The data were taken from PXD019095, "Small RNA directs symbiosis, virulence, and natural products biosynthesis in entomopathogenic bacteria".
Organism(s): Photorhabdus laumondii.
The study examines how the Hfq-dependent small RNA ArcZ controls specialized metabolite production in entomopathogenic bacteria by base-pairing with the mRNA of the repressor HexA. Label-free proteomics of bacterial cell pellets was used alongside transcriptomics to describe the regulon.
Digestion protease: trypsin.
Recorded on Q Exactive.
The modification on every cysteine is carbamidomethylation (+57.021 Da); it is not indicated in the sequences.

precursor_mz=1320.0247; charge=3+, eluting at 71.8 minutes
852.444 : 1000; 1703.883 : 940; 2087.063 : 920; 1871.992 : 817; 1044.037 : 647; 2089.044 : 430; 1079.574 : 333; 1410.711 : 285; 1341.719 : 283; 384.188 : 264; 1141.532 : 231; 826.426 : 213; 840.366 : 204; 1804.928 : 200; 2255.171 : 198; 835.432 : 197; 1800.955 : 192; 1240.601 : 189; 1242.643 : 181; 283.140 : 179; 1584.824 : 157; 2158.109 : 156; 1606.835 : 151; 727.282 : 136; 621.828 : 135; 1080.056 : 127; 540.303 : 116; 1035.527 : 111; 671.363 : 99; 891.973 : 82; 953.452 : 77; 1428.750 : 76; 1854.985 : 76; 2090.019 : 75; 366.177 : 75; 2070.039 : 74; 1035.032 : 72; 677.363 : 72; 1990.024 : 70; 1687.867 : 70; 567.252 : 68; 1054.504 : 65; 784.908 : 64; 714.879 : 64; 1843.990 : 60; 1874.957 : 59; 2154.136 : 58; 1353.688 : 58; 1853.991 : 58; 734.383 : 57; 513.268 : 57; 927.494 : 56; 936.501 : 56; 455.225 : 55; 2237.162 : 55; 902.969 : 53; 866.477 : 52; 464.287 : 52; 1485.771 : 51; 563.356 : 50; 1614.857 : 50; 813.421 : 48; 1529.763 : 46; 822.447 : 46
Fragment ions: 567.252 [y4]; 727.282 [y5 +C]; 840.366 [y6 +L]; 953.452 [y7 +I]; 1054.504 [y8 +T]; 1141.532 [y9 +S]; 1240.601 [y10 +V]; 1353.688 [y11 +I]; 1410.711 [y12 +G]; 1606.835 [y14 +PV]; 1703.883 [y15 +P]; 852.444 [y15++]; 1804.928 [y16 +T]; 902.969 [y16++]; 1990.024 [y18 +GQ]; 2087.063 [y19 +P]; 1044.037 [y19++]; 2158.109 [y20 +A]; 866.477 [b9]; 1242.643 [b13]; 621.828 [b13++]; 1341.719 [b14 +V]; 671.363 [b14++]; 1428.750 [b15 +S]; 714.879 [b15++]; 1485.771 [b16 +G]; 1687.867 [b18 +TT]; 1800.955 [b19 +L]; 1871.992 [b20 +A]; 936.501 [b20++]; 2154.136 [b23 +PGQ]; 2255.171 [b24 +T]; 2070.039 [y19-NH3]; 1035.032 [y19-H2O++]; 1035.527 [y19-NH3++]; 734.383 [b16-H2O++]; 784.908 [b17-H2O++]; 835.432 [b18-H2O++]; 891.973 [b19-H2O++]; 1853.991 [b20-H2O]; 927.494 [b20-H2O++]; 2237.162 [b24-H2O]; 1843.990 [a20]; 283.140 [internal-PGQ]; 384.188 [internal-PTQG]; 464.287 [internal-PPVGI]; 563.356 [internal-PPVGIV]; 1854.985 [b20-H2O isotope]
Leading candidate: SGLGPKPTQGGVYVSGTTLAPGQTPPVGIVSTILCNYDR
Match probability: 0.99
PTMs: only the fixed ones; Calculated monoisotopic mass: 3957.0306 Da; Matched intensity: 83%; Source protein: Uncharacterized protein (GPY51_03580, A0A6L9JNH6); Observed mass: 3957.052 Da; Stretches of unproven order: S1-Q9, G10-Y13, G22-Q23, P26-V27, N36-R39